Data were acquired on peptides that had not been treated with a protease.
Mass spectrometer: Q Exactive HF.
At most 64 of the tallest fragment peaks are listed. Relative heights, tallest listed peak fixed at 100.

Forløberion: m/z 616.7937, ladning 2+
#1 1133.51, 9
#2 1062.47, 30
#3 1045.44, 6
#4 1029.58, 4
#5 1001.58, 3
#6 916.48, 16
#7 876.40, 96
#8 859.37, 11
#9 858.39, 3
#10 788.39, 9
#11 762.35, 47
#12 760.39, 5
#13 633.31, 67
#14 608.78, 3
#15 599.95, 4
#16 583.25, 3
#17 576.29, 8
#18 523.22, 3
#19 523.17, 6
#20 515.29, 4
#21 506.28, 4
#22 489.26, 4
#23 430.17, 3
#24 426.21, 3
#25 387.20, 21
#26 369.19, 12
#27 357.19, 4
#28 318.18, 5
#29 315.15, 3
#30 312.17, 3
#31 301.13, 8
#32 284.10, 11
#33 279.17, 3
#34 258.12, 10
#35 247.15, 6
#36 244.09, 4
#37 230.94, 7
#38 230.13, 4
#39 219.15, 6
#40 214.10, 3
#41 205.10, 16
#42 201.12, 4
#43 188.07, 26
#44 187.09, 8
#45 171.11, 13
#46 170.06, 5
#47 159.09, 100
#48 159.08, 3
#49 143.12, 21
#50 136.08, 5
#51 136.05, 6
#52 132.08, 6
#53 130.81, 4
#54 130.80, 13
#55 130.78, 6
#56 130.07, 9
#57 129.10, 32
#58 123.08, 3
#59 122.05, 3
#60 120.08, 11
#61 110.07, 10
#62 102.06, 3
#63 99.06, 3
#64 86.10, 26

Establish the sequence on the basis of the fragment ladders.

The precursor at m/z 616.7937 with charge 2+ has a neutral mass of 1231.573 Da.

y series, C-terminal end first, starting from the mass of water plus a proton (19.018):
y1 205.10: +186.08 = W
y3 489.26: +284.16 = possibly Q + R (order not shown)
y4 576.29: +87.03 = S
y5 633.31: +57.02 = G
y6 762.35: +129.04 = E
y7 876.40: +114.05 = N
y8 1062.47: +186.07 = W
y9 1133.51: +71.04 = A
From the last y ion to the intact peptide (MH+): 99.07 = V

b ladder as read from the N-terminus, with a proton (1.007) as the base:
b2 171.11: +170.10 = possibly A + V, or G + L/I (order not shown)
b3 357.19: +186.08 = W

Sequence with mass gaps: VAWNEGS{284.16}W.

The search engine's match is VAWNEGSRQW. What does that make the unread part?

RQ weighs 284.160, for the gap of 284.16.
Peptide mass: 1231.573 Da (calculated).

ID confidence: 99%
Fragment assignments: immonium E = 102.06; a2 = 143.12; immonium W = 159.09; b2 = 171.11; y1-H2O = 187.09; y1 = 205.10; AW-CO internal = 230.13; NE internal = 244.09; AW internal = 258.12; WN internal = 301.13; y2-H2O = 315.15; b3 = 357.19; WNE internal = 430.17; y3 = 489.26; y4 = 576.29; b5-NH3 = 583.25; y5 = 633.31; y6 = 762.35; y7-H2O = 858.39; y7-NH3 = 859.37; y7 = 876.40; y8-NH3 = 1045.44; y8 = 1062.47; y9 = 1133.51